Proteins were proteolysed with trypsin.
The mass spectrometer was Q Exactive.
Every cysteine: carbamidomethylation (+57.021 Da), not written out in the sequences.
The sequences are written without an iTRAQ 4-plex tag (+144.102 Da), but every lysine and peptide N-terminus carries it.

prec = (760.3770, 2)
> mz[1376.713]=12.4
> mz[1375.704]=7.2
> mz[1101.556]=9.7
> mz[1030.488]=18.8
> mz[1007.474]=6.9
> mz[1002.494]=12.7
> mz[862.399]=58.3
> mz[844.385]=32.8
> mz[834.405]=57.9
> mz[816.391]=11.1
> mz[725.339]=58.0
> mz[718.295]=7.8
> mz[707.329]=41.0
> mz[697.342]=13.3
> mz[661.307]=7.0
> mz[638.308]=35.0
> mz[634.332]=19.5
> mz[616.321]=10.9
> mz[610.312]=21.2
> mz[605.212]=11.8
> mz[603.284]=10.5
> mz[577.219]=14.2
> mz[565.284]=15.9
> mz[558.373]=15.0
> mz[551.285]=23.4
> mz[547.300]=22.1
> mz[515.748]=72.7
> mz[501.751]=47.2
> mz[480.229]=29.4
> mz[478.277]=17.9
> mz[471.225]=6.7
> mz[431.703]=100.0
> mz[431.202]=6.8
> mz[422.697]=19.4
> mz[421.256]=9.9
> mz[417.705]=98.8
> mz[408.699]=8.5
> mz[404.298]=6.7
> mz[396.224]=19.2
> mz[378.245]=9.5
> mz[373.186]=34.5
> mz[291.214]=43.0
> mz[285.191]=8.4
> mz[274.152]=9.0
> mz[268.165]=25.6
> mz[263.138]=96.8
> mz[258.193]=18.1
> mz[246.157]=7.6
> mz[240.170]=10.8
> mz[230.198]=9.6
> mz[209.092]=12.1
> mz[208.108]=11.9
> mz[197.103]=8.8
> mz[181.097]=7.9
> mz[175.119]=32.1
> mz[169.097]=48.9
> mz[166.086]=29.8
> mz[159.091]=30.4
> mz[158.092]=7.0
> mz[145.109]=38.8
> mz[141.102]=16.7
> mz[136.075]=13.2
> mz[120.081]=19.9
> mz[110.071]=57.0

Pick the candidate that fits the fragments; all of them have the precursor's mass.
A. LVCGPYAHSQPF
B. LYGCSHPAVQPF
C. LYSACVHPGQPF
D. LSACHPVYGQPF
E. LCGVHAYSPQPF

B, LYGCSHPAVQPF. Matching the b and y ions to the spectrum gives 4 for A, 13 for B, 6 for C, 4 for D and 4 for E.

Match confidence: firm
Assigned peaks: 110.071 [imm. H], 120.081 [imm. F], 136.075 [imm. Y], 141.102 [internal-PA-CO], 145.109 [whole tag], 166.086 [y1+], 169.097 [internal-PA], 230.198 [a1+], 258.193 [b1+], 263.138 [y2+], 268.165 [internal-PAV], 373.186 [y3-H2O+], 396.224 [internal-PAVQ], 421.256 [b2+], 422.697 [b6-H2O++], 431.703 [b6++], 471.225 [b7-H2O++], 478.277 [b3+], 480.229 [b7++], 515.748 [b8++], 565.284 [b9++], 610.312 [a4+], 638.308 [b4+], 697.342 [a5+], 707.329 [b5-H2O+], 725.339 [b5+], 834.405 [a6+], 844.385 [b6-H2O+], 862.399 [b6+], 1002.494 [a8+], 1030.488 [b8+]